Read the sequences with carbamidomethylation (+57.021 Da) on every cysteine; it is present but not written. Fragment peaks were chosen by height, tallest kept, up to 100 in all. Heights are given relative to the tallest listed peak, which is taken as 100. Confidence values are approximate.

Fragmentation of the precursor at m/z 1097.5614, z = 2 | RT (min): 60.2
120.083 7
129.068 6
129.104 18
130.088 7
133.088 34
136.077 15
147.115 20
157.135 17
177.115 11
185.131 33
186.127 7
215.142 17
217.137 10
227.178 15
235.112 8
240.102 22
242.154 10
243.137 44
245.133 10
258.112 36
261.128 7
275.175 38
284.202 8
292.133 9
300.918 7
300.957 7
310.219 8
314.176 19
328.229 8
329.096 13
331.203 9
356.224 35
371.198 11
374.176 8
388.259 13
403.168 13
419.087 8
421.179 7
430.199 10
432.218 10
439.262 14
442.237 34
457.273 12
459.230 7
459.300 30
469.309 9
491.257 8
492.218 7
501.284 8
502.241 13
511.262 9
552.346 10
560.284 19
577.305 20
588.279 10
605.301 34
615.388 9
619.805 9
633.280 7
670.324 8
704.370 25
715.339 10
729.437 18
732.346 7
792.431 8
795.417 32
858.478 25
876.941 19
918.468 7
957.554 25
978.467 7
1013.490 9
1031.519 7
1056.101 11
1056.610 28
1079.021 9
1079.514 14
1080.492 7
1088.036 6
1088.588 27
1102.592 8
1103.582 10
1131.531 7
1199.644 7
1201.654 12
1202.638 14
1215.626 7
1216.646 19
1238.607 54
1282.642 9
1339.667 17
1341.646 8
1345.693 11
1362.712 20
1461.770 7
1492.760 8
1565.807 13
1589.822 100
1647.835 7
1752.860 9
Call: ALEQYPFEQMVENGVAIGAK (very strong, 99%)
Formula: C98H152N24O31S
Calculated monoisotopic mass: 2193.0776 Da
Bond coverage: 16 of 19
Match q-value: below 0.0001
From protein: Regulatory protein RecX (recX, A0AAW8R6W8)
Species: Carnobacterium divergens
Measured neutral mass: 2193.108 Da
Matched peaks:
1589.822 y15
275.175 y3
605.301 b5
442.237 b4
185.131 b2
795.417 y15^2+
459.300 y5
1088.588 y11
858.478 y9
957.554 y10
147.115 y1
577.305 a5
1216.646 y12
314.176 b3
876.941 y16^2+
729.437 y8
129.104 y1-18
157.135 a2
136.077 imm Y
388.259 y4
403.168 int EQY-18
371.198 int LEQ
1345.693 y13
242.154 int AIG
588.279 b5-17
615.388 y7
1752.860 y16
374.176 int PFE
1492.760 y14
284.202 int VAI
978.467 b8
120.083 imm F
1199.644 y12-17
421.179 int EQY
732.346 int PFEQMV
130.088 y1-17
633.280 int PFEQM

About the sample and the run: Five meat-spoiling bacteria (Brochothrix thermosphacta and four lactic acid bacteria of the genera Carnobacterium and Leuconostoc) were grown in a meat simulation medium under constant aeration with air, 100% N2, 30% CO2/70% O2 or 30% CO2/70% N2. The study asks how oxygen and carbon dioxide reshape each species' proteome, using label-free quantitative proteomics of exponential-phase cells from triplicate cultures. Conditions of this sample: material: bacterial cells; medium: meat simulation medium; time: exponential growth phase. The proteins were cleaved with trypsin. The mass spectrometer used was Q Exactive HF-X, with HCD as the fragmentation method.